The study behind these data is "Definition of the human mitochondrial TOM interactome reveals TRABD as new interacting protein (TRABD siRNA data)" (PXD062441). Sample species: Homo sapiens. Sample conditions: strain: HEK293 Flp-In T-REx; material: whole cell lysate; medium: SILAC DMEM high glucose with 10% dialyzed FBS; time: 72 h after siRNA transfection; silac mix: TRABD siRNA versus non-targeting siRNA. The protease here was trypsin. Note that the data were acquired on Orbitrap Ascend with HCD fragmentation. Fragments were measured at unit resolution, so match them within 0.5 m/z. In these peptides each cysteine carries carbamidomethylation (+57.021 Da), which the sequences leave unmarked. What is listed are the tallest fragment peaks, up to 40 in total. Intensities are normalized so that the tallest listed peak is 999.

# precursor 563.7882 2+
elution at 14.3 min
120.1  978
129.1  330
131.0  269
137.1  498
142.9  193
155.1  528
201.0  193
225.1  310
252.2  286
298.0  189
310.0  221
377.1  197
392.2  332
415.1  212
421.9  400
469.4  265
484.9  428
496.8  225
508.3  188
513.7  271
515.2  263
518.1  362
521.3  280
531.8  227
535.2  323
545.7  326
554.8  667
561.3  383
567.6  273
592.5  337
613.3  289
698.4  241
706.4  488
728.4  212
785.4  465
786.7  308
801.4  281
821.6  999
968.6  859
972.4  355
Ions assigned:
155.1 y1 +K[+8.0142]
392.2 y3 +TK[+8.0142]
521.3 y4 +E
592.5 y5 +A
706.4 y6 +N
821.6 y7 +D
968.6 y8 +F
484.9 y8++
535.2 b5
972.4 b9
137.1 y1-H2O
131.0 a2
554.8 precursor-H2O++
120.1 imm. F
Assignment: GTFDNAETK[+8.0142]K[+8.0142]
Confidence in the match: 99%
Not ruled out: none
Elemental formula: C35[13C]12H75N9[15N]4O18; Calculated mass: 1125.5637 Da; Explained intensity: 51%; Protein match: Cytoplasmic dynein 1 heavy chain 1 (DYNC1H1, Q14204); Residues: 1091-1100; Taxon: Homo sapiens